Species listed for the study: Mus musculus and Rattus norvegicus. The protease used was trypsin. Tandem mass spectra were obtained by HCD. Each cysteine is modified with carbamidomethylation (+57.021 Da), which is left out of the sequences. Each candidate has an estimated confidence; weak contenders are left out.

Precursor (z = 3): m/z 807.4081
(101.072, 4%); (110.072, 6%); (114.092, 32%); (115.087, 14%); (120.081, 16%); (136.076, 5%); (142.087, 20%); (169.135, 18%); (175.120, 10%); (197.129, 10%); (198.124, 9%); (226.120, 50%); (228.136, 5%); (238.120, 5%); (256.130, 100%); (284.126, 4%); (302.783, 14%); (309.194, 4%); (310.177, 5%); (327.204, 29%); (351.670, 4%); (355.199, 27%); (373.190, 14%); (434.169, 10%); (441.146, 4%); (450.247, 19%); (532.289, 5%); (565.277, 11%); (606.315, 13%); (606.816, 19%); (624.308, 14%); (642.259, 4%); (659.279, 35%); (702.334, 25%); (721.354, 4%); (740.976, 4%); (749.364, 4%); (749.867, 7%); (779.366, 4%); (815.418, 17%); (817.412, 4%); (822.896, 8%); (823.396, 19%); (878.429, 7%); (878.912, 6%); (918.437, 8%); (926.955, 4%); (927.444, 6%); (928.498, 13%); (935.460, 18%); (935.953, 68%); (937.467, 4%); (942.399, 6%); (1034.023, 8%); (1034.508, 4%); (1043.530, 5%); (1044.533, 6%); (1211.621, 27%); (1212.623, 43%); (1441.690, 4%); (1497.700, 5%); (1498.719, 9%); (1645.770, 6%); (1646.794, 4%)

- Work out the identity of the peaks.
  175.120 y1 +R, 450.247 y3 +FQ, 565.277 y4 +D, 702.334 y5 +H, 351.670 y5++, 815.418 y6 +I, 928.498 y7 +I, 1043.530 y8 +D, 1211.621 y10 +PA, 606.315 y10++, 749.364 y14++, 822.896 y15++ +F, 142.087 b1 +[Formyl]-I, 256.130 b2 +N, 355.199 b3 +V, 238.120 b2-H2O, 114.092 a1, 228.136 a2, 327.204 a3, 169.135 internal VP-CO, 197.129 internal VP, 198.124 internal PQ-CO, 226.120 internal PQ, 284.126 internal DPA, 373.190 internal PQF, 101.072 imm(Q), 110.072 imm(H), 120.081 imm(F), 606.816 y10++ iso1, 749.867 y14++ iso1

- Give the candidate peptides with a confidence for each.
  [Formyl]-INVPVPQFGGGDPADIIHDFQR (probable, 85%); or anything else (outside chance, 15%)

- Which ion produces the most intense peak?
  m/z 256.130 is due to b2, that is, the first 2 residues (IN), charge 1+.